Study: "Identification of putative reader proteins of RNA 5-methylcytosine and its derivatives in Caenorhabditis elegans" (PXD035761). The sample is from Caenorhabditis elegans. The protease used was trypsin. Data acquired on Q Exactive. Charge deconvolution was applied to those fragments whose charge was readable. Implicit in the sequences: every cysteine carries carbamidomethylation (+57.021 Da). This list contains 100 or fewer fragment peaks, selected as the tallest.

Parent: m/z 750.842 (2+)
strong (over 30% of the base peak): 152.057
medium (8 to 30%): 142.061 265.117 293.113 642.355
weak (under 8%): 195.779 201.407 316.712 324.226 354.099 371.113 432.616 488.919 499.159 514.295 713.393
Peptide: YEFTSCAPEIQR, probability 90%
Chemical formula: C65H97N17O22S | Calculated monoisotopic mass: 1499.6715 Da | Intensity explained: 21% | Bond coverage: 3 of 11 | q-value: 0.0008 | Neutral mass: 1499.669 Da | Order not fixed by the main ion series: Y1-E2, F3-C6, P8-R12
Matched peaks: {"a2": 265.117, "b2": 293.113, "y5": 642.355, "y6": 713.393}